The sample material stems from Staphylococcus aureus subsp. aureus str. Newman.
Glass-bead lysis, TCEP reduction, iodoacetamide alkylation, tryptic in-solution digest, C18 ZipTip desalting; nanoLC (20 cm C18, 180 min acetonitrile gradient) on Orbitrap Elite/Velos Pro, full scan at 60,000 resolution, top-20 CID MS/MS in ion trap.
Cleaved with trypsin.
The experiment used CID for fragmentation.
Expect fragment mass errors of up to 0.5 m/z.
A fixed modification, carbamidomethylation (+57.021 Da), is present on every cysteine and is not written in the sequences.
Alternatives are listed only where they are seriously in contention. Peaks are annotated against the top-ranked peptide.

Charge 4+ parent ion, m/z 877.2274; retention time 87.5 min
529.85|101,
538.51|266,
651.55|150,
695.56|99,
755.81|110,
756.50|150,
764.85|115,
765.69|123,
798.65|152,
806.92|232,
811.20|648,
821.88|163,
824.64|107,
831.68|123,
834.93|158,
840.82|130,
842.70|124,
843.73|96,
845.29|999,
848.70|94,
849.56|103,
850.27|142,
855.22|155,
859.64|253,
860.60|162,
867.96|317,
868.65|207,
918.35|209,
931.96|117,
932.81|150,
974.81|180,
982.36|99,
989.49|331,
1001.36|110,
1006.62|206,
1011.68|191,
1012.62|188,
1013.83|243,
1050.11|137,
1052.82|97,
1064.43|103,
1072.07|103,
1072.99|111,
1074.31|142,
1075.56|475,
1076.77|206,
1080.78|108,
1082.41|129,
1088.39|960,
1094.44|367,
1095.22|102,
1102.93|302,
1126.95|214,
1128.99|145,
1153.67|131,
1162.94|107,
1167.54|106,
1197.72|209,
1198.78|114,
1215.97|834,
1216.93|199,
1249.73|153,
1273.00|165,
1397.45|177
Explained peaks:
y11	1249.73
y16^2+	867.96
y17^2+	932.81
y18^2+	989.49
y20^2+	1074.31
y21^2+	1102.93
y23^2+	1215.97
y23^3+	811.20
y24^2+	1273.00
b9	1075.56
b9^2+	538.51
b11^2+	651.55
b18^2+	1001.36
b20^2+	1072.07
b21^2+	1128.99
b30^3+	1088.39
Matches:
  KHQKPTQLNPEGGILETEAAIHVSNVQLLDPK selected as M+1, tentative
Observed mass: 3504.880 Da (M+1 peak)